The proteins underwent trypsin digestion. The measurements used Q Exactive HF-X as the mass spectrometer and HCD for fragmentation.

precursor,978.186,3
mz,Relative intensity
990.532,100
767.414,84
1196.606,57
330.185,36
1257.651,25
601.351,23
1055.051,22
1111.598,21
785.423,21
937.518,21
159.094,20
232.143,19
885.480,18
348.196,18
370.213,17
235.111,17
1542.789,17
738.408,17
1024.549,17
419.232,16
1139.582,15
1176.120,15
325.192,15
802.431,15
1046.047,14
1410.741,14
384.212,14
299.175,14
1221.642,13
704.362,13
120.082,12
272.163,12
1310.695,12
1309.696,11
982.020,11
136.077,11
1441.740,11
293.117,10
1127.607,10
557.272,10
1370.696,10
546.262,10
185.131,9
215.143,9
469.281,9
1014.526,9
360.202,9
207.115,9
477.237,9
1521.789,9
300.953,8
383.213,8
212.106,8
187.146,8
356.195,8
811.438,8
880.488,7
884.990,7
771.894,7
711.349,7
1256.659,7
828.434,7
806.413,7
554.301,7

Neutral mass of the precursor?
A neutral mass of 2931.536 Da follows from (m/z − 1.00728) × 3.

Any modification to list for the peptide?
Negative.

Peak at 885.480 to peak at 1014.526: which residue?
It works out to 129.046, which fits glutamate (E) (residue mass 129.043).

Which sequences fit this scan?
FSLAYELEPNLLTANELEFHGALQGR
ID confidence: strong, 90%

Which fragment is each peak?
990.532 (y18++), 330.185 (b3-H2O), 1257.651 (y22++), 601.351 (y6), 1055.051 (y19++), 1111.598 (y20++), 232.143 (y2), 885.480 (y8), 348.196 (b3), 370.213 (int(GALQ)), 235.111 (b2), 1542.789 (y14), 738.408 (y7), 419.232 (b4), 1176.120 (y21++), 325.192 (int(PNL)), 1046.047 (y19-H2O++), 299.175 (int(LQG)), 120.082 (imm. F), 272.163 (int(SLA)), 982.020 (y18-NH3++), 136.077 (imm. Y), 1441.740 (y13), 293.117 (int(YE)), 1127.607 (y10), 1370.696 (y12), 185.131 (int(LA)), 215.143 (int(LT)), 1014.526 (y9), 360.202 (y3), 207.115 (a2), 477.237 (int(LAYE)), 212.106 (int(PN)), 187.146 (int(LT-CO)), 884.990 (y16++), 771.894 (y14++), 711.349 (b6), 1256.659 (y11), 828.434 (y15++), 806.413 (b7-H2O)

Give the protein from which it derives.
Helix-turn-helix transcriptional regulator (C122C_1533, A0A9Q3SVL9, Leuconostoc gasicomitatum), residues 176 to 201.

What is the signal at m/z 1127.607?
m/z 1127.607 is y10: the last 10 residues (LEFHGALQGR), charge 1+.

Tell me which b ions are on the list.
b2, b3, b4 and b6.

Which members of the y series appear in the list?
y2, y3, y6, y7, y8, y9, y10, y11, y12, y13, y14, y15, y16, y18, y19, y20, y21 and y22.